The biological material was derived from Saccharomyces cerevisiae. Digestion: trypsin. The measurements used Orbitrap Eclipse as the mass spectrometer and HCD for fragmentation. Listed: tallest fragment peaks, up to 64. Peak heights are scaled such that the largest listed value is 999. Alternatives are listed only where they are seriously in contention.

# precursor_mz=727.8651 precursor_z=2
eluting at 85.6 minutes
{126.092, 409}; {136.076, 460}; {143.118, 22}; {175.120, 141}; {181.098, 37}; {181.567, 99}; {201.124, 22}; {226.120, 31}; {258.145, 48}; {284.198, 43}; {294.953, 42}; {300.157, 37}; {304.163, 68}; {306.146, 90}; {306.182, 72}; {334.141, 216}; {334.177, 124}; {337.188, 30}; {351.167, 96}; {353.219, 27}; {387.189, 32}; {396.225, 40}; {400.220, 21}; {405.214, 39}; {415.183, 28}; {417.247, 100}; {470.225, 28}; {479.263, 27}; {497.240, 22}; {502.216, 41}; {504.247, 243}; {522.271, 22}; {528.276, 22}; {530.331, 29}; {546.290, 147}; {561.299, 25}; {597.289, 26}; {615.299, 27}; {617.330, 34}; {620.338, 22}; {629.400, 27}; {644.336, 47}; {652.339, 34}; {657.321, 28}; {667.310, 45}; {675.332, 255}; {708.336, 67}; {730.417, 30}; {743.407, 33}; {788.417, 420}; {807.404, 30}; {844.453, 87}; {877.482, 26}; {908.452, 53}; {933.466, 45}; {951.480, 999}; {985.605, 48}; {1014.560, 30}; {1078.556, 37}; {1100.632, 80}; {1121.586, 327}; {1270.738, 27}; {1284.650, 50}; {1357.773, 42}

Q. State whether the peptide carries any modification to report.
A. Yes; acetylation on the N-terminus and acetylation on K4.

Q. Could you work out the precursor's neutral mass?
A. Neutral mass: 1453.716 Da; formula: (m/z − 1.00728) × 2.

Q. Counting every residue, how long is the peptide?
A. The peptide has 11 residues.

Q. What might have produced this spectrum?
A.
#1 [Acetyl]-GAYK[Acetyl]YLEELER - 99%

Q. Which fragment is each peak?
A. 175.120 is y1, 304.163 is y2, 417.247 is y3, 546.290 is y4, 675.332 is y5, 788.417 is y6, 951.480 is y7, 1121.586 is y8, 561.299 is y8^2, 1284.650 is y9, 334.141 is b3, 504.247 is b4, 667.310 is b5, 400.220 is y3-NH3, 528.276 is y4-H2O, 657.321 is y5-H2O, 933.466 is y7-H2O, 306.146 is a3, 306.182 is internal YK[Acetyl]-CO, 334.177 is internal YK[Acetyl], 405.214 is internal AYK[Acetyl], 497.240 is internal YK[Acetyl]Y, 126.092 is immonium K(ac)-NH3, 136.076 is immonium Y, 143.118 is immonium K(ac)

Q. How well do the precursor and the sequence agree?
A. The theoretical value, m/z 727.8617, yields a relative error of +4.6 ppm.